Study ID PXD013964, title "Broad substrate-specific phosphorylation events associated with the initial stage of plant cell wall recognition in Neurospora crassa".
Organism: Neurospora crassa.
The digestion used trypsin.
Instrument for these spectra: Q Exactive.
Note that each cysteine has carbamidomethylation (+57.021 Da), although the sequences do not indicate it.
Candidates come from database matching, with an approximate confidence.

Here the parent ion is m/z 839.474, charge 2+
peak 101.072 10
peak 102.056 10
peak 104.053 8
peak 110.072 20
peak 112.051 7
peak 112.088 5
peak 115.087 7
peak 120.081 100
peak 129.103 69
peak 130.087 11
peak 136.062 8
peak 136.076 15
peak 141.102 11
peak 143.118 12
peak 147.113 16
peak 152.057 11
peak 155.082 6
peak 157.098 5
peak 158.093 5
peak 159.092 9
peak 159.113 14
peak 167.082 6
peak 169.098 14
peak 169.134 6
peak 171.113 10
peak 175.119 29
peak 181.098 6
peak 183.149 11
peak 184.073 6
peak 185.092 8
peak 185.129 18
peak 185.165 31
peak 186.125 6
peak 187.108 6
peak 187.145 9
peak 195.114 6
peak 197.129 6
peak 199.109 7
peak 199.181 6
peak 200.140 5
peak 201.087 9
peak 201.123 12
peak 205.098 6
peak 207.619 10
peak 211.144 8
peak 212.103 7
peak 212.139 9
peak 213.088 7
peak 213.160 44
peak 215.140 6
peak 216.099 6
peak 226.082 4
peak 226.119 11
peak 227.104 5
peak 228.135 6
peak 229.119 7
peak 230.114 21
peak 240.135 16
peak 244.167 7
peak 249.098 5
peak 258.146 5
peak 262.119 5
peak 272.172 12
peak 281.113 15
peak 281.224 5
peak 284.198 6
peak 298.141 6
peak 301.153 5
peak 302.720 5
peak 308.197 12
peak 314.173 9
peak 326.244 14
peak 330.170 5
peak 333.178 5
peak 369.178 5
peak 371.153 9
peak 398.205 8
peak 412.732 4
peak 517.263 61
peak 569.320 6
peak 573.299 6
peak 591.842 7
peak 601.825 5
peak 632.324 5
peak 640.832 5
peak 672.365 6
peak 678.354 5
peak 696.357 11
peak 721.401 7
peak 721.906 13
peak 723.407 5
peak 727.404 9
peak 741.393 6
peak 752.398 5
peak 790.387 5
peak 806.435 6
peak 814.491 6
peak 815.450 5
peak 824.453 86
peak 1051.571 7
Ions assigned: {"y1 +K": 147.113, "y3 +GE": 333.178, "y5 +PS": 517.263, "y7 +PL": 727.404, "y8 +P": 824.453, "y8^2+": 412.732, "y11 +GGL": 1051.571, "b2 +LV": 213.160, "b3 +L": 326.244, "y1-H2O": 129.103, "y1-NH3": 130.087, "y2-H2O": 258.146, "y8-H2O": 806.435, "b8-H2O": 723.407, "a2": 185.165, "int. TGG": 216.099, "int. GGL": 228.135, "int. VLA": 284.198, "int. LPP": 308.197, "int. LAE": 314.173, "imm E": 102.056}
Proposed sequence: LVLAETGGLPPLPSGEK
Match confidence: firm
Could also be: n/a
Modified residues: none
Elemental formula: C76H128N18O24
Theoretical neutral mass: 1676.9349 Da
Intensity explained: 36%
Source protein: NADH-ubiquinone oxidoreductase 21.3 kDa subunit (20H10.080, P19968)
Position in protein: 155-171
Taxon: Neurospora crassa
Observed mass: 1676.933 Da
Residues whose order the peaks leave open: L1-V2, A4-T6, G7-L9, P11-L12, P13-S14, G15-E16